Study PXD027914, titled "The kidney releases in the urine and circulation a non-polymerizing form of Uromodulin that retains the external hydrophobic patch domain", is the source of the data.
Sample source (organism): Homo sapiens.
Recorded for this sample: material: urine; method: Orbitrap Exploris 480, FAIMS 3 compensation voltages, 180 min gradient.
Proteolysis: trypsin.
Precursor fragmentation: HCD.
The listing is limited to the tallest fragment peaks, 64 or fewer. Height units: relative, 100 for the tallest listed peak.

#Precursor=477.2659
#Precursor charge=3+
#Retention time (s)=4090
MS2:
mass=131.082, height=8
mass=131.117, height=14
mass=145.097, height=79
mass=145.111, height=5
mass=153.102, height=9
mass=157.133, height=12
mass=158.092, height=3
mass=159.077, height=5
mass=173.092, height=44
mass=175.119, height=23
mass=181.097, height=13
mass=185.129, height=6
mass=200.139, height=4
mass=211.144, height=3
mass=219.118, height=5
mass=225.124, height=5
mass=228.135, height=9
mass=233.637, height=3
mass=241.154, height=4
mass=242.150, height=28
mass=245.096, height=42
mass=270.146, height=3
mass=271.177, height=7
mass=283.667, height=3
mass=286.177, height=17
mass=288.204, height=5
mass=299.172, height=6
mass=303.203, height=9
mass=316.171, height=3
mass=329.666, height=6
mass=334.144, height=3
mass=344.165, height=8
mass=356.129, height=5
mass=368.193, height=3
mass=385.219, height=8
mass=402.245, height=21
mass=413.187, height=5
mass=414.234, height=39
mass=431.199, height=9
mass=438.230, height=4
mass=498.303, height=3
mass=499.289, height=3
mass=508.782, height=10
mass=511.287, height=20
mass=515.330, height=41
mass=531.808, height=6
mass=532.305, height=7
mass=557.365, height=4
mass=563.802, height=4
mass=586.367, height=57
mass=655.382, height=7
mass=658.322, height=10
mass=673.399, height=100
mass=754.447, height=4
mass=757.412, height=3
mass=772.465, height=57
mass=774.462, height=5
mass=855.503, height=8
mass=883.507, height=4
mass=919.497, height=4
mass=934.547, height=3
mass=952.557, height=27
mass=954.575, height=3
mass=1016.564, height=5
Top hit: TALQPM[Oxidation]VSALNIR [99%]
Mods: oxidation on M6
Calculated mass: 1428.7759 Da
Matched intensity: 83%
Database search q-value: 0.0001
Species: Homo sapiens
Residues whose order the peaks leave open: T1-A2
Fragment assignments:
y1: 175.12
y2: 288.20
y3: 402.25
y4: 515.33
y5: 586.37
y6: 673.40
y7: 772.47
y8: 919.50
y9: 1016.56
y9^2: 508.78
b2: 173.09
b3: 286.18
b4: 414.23
b5: 511.29
b6: 658.32
y1-17: 158.09
y2-17: 271.18
y3-17: 385.22
y4-17: 498.30
y6-18: 655.38
y8-64: 855.50
y9-64: 952.56
y10-18^2: 563.80
a2: 145.10
int(SA-28): 131.08
int(AL-28): 157.13
int(SA): 159.08
int(AL): 185.13
int(LN-28): 200.14
int(LN): 228.14
int(LQ): 242.15
int(PM[Oxidation]): 245.10
int(ALN): 299.17
int(M[Oxidation]VS): 334.14
int(PM[Oxidation]V): 344.17
int(PM[Oxidation]VS): 431.20